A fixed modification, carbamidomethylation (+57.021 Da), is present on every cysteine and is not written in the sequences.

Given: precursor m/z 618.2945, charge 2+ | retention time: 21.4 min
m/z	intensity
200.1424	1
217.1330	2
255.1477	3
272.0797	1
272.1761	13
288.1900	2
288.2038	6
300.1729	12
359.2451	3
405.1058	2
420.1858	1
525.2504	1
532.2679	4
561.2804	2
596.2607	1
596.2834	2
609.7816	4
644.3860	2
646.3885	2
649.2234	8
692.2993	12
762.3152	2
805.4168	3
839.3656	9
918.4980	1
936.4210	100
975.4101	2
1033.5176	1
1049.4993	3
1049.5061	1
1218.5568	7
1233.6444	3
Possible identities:
  WLPFCEDLR, 65%
  WLPFCEDIR, 30%
I/L variants: identical fragment masses.
Peak labels, taking the likeliest candidate: 288.2038 y2, 532.2679 y4, 692.2993 y5, 839.3656 y6, 420.1858 y6^2, 936.4210 y7, 1049.5061 y8, 525.2504 y8^2, 300.1729 b2, 272.1761 a2, 609.7816 parent-NH3^2, 405.1058 CED internal, 649.2234 PFCED internal

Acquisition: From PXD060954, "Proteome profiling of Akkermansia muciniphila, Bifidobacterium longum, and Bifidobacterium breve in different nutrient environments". Derived from Akkermansia muciniphila ATCC BAA-835. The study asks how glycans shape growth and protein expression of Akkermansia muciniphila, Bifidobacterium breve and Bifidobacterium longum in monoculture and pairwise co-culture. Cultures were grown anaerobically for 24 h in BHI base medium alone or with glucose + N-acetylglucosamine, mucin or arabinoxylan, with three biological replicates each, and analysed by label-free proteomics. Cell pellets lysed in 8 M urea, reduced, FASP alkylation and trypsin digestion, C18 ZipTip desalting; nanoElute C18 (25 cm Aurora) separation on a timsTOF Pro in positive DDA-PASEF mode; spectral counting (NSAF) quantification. Recorded for this sample: strain: ATCC BAA-835; treatment: monoculture; medium: BHI base medium; material: cell pellet; time: 24 h. Digestion of the proteins employed trypsin. The experiment used timsTOF Pro as its mass spectrometer.